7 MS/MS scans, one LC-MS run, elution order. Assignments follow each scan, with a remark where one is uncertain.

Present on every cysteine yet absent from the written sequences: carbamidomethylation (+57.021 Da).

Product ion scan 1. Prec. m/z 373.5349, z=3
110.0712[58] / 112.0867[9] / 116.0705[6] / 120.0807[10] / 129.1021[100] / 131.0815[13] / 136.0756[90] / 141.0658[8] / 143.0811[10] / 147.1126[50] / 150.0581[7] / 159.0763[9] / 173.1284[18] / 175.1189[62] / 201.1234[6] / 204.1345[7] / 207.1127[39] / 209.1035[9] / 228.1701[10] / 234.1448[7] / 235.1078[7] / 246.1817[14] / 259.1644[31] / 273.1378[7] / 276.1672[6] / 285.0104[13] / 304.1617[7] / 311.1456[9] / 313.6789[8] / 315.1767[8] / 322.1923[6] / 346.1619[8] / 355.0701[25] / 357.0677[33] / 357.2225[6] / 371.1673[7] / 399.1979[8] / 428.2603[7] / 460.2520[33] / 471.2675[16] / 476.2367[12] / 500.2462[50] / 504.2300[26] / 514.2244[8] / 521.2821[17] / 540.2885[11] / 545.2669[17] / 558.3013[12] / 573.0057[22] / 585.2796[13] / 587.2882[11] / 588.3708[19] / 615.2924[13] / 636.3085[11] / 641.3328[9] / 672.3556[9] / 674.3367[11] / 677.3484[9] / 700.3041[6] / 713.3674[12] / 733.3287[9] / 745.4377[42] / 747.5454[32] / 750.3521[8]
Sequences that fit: no peptide assigned
Observed mass: 1117.583 Da

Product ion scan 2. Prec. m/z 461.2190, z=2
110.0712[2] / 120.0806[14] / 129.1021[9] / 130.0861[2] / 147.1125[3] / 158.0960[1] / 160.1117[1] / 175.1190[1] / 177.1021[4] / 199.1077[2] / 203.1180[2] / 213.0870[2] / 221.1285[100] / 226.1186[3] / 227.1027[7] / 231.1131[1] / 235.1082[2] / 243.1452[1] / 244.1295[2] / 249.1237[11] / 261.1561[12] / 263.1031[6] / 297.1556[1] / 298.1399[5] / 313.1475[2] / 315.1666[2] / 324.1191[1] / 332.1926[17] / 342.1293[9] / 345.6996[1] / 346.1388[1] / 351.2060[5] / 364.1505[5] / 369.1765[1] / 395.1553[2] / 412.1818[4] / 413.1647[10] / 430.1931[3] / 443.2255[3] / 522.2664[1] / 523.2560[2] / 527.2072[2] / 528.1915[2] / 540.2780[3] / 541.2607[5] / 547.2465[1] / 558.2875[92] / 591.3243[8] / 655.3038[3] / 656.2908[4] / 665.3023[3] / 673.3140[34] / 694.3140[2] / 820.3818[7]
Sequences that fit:
1. TFDPEANK, good, 95%
Observed mass: 920.423 Da
Residues the ladder does not order: P4-E5
Ions assigned:
110.0712[2] "unassigned" / 120.0806[14] "F immonium" / 129.1021[9] "y1-H2O+" / 130.0861[2] "y1-NH3+" / 147.1125[3] "y1+" / 158.0960[1] "unassigned" / 160.1117[1] "unassigned" / 175.1190[1] "unassigned" / 177.1021[4] "unassigned" / 199.1077[2] "int PE-CO" / 203.1180[2] "unassigned" / 213.0870[2] "int DP" / 221.1285[100] "a2+" / 226.1186[3] "unassigned" / 227.1027[7] "int PE" / 231.1131[1] "b2-H2O+" / 235.1082[2] "int FD-CO" / 243.1452[1] "y2-H2O+" / 244.1295[2] "y2-NH3+" / 249.1237[11] "b2+" / 261.1561[12] "y2+" / 263.1031[6] "int FD" / 297.1556[1] "unassigned" / 298.1399[5] "int PEA" / 313.1475[2] "unassigned" / 315.1666[2] "y3-NH3+" / 324.1191[1] "int DPE-H2O" / 332.1926[17] "y3+" / 342.1293[9] "int DPE" / 345.6996[1] "unassigned" / 346.1388[1] "b3-H2O+" / 351.2060[5] "unassigned" / 364.1505[5] "b3+" / 369.1765[1] "unassigned" / 395.1553[2] "unassigned" / 412.1818[4] "int PEAN" / 413.1647[10] "int DPEA" / 430.1931[3] "unassigned" / 443.2255[3] "y4-H2O+" / 522.2664[1] "unassigned" / 523.2560[2] "unassigned" / 527.2072[2] "unassigned" / 528.1915[2] "unassigned" / 540.2780[3] "y5-H2O+" / 541.2607[5] "y5-NH3+" / 547.2465[1] "unassigned" / 558.2875[92] "y5+" / 591.3243[8] "unassigned" / 655.3038[3] "y6-H2O+" / 656.2908[4] "y6-NH3+" / 665.3023[3] "unassigned" / 673.3140[34] "y6+" / 694.3140[2] "unassigned" / 820.3818[7] "y7+"

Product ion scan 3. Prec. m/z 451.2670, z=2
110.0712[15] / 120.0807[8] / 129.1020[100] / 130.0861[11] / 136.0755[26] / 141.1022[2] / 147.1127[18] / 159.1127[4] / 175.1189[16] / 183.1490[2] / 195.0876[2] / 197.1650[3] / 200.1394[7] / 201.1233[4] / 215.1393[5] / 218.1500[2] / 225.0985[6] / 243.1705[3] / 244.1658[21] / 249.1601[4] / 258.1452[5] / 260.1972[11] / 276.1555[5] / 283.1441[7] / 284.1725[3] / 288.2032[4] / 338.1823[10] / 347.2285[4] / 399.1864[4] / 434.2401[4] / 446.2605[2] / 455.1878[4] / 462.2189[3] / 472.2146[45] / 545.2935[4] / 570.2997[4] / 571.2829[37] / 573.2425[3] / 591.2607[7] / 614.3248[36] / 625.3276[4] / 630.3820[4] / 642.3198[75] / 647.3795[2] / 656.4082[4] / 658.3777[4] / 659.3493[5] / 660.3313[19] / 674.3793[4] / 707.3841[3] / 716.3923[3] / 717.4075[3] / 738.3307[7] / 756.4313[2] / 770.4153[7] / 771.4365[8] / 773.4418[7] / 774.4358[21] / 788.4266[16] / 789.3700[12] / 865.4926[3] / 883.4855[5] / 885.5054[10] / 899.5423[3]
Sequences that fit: unidentified
Observed mass: 900.519 Da

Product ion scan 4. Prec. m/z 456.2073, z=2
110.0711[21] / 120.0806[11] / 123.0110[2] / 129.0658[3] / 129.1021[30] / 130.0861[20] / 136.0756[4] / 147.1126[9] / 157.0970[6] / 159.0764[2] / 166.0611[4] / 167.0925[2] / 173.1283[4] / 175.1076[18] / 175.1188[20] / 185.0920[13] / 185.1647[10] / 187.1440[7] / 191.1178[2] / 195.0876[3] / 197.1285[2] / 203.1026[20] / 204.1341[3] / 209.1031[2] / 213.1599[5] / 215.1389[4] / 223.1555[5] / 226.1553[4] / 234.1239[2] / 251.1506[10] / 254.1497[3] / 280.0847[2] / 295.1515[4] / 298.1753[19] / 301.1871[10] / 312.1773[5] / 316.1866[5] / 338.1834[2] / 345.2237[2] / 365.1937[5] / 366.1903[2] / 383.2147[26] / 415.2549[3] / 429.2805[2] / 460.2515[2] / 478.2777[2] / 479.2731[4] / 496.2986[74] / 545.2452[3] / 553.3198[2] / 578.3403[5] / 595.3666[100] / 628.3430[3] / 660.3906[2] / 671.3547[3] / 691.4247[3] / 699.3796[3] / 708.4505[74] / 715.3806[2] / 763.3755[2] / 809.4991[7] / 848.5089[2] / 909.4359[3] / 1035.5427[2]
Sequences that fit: not identified
Observed mass: 910.400 Da
Several fragments fit a peptide of similar m/z: TTIVIAHR/2 at m/z 455.78, with y1+ 175.1188, b2+ 203.1026, y2+ 312.1773, b3+ 316.1866, y3+ 383.2147, b4+ 415.2549, y4+ 496.2986, y5+ 595.3666, y6+ 708.4505, y7+ 809.4991

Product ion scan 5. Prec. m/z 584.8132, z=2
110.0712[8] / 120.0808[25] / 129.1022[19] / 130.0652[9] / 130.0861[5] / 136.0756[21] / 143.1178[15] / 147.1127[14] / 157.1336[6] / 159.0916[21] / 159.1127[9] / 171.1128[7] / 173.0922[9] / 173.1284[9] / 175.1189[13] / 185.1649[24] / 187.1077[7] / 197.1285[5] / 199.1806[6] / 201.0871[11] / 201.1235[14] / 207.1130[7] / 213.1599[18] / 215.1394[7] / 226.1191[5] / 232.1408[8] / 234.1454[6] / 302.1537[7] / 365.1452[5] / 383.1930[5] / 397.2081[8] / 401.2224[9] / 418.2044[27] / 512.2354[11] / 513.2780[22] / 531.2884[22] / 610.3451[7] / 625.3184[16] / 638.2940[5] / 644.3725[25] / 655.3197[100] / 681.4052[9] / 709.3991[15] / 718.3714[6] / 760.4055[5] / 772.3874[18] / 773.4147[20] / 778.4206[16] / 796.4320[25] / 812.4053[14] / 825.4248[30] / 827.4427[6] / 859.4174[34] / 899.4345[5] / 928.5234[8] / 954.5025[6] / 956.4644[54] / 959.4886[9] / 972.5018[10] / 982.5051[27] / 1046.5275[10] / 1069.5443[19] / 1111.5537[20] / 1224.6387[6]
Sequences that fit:
1. VLMGIPYYGR, firm, 98%
Observed mass: 1167.612 Da
Residues the ladder does not order: P6-Y8
Ions assigned:
110.0712[8] "unassigned" / 120.0808[25] "unassigned" / 129.1022[19] "unassigned" / 130.0652[9] "unassigned" / 130.0861[5] "unassigned" / 136.0756[21] "Y immonium" / 143.1178[15] "unassigned" / 147.1127[14] "unassigned" / 157.1336[6] "unassigned" / 159.0916[21] "unassigned" / 159.1127[9] "unassigned" / 171.1128[7] "unassigned" / 173.0922[9] "unassigned" / 173.1284[9] "unassigned" / 175.1189[13] "y1+" / 185.1649[24] "a2+" / 187.1077[7] "unassigned" / 197.1285[5] "unassigned" / 199.1806[6] "unassigned" / 201.0871[11] "unassigned" / 201.1235[14] "unassigned" / 207.1130[7] "unassigned" / 213.1599[18] "b2+" / 215.1394[7] "unassigned" / 226.1191[5] "unassigned" / 232.1408[8] "y2+" / 234.1454[6] "unassigned" / 302.1537[7] "int LMG" / 365.1452[5] "unassigned" / 383.1930[5] "unassigned" / 397.2081[8] "unassigned" / 401.2224[9] "b4+" / 418.2044[27] "unassigned" / 512.2354[11] "unassigned" / 513.2780[22] "unassigned" / 531.2884[22] "unassigned" / 610.3451[7] "unassigned" / 625.3184[16] "unassigned" / 638.2940[5] "y5-NH3+" / 644.3725[25] "unassigned" / 655.3197[100] "y5+" / 681.4052[9] "unassigned" / 709.3991[15] "unassigned" / 718.3714[6] "unassigned" / 760.4055[5] "unassigned" / 772.3874[18] "unassigned" / 773.4147[20] "unassigned" / 778.4206[16] "unassigned" / 796.4320[25] "unassigned" / 812.4053[14] "unassigned" / 825.4248[30] "y7+" / 827.4427[6] "unassigned" / 859.4174[34] "unassigned" / 899.4345[5] "unassigned" / 928.5234[8] "unassigned" / 954.5025[6] "unassigned" / 956.4644[54] "y8+" / 959.4886[9] "unassigned" / 972.5018[10] "unassigned" / 982.5051[27] "unassigned" / 1046.5275[10] "unassigned" / 1069.5443[19] "y9+" / 1111.5537[20] "unassigned" / 1224.6387[6] "unassigned"

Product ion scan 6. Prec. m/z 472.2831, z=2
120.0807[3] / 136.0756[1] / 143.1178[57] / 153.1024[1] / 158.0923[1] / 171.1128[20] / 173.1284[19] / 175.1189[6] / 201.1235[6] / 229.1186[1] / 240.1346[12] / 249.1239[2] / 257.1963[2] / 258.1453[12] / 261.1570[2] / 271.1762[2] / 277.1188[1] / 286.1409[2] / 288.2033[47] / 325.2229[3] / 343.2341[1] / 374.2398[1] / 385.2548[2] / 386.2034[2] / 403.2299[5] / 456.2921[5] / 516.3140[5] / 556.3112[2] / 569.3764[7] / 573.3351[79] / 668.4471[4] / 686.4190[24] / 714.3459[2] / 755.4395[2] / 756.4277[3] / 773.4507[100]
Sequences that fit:
1. GISLGLDLR, firm, 98%
Observed mass: 942.552 Da
Residues the ladder does not order: G1-I2
Ions assigned:
120.0807[3] "unassigned" / 136.0756[1] "unassigned" / 143.1178[57] "a2+" / 153.1024[1] "b2-H2O+" / 158.0923[1] "y1-NH3+" / 171.1128[20] "b2+" / 173.1284[19] "int IS-CO" / 175.1189[6] "y1+" / 201.1235[6] "int IS" / 229.1186[1] "int LD" / 240.1346[12] "b3-H2O+" / 249.1239[2] "unassigned" / 257.1963[2] "unassigned" / 258.1453[12] "b3+" / 261.1570[2] "unassigned" / 271.1762[2] "y2-NH3+" / 277.1188[1] "unassigned" / 286.1409[2] "int GLD" / 288.2033[47] "y2+" / 325.2229[3] "unassigned" / 343.2341[1] "unassigned" / 374.2398[1] "unassigned" / 385.2548[2] "unassigned" / 386.2034[2] "y3-NH3+" / 403.2299[5] "y3+" / 456.2921[5] "unassigned" / 516.3140[5] "y4+" / 556.3112[2] "y5-NH3+" / 569.3764[7] "unassigned" / 573.3351[79] "y5+" / 668.4471[4] "unassigned" / 686.4190[24] "y6+" / 714.3459[2] "unassigned" / 755.4395[2] "y7-H2O+" / 756.4277[3] "y7-NH3+" / 773.4507[100] "y7+"

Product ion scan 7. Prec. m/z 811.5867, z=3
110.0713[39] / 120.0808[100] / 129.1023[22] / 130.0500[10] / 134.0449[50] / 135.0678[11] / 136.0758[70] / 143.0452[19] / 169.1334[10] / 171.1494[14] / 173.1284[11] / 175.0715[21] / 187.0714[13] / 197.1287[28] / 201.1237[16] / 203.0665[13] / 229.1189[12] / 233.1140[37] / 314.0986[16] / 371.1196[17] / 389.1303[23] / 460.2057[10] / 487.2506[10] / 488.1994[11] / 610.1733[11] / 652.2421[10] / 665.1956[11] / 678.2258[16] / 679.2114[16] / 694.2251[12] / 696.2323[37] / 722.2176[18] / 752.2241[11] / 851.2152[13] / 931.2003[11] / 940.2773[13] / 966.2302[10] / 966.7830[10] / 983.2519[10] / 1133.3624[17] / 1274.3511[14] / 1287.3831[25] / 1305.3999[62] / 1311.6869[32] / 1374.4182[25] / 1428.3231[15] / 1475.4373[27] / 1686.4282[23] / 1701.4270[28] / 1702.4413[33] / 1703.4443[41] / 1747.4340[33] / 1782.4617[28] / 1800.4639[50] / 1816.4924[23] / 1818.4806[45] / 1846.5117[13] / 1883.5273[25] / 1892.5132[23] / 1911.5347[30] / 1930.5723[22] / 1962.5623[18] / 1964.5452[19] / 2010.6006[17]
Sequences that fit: unknown
Observed mass: 2431.738 Da

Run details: Protease: trypsin. The mass spectrometer used for acquisition was Orbitrap Exploris 480.